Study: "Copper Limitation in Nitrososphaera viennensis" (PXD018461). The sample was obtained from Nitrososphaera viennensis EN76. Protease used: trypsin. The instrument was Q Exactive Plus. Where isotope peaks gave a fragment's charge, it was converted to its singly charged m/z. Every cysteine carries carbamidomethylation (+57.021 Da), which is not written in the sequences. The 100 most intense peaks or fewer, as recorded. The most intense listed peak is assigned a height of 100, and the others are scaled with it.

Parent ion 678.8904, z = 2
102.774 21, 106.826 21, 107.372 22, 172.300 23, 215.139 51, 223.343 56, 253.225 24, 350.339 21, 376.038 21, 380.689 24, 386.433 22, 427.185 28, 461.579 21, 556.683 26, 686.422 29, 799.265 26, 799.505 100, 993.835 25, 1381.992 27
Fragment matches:
  686.42 y_7
  799.51 y_8 +L
  427.19 b_4-H2O
  215.14 a_2
Proposed sequence: IEDSILVTGGKPK
Certainty: 60%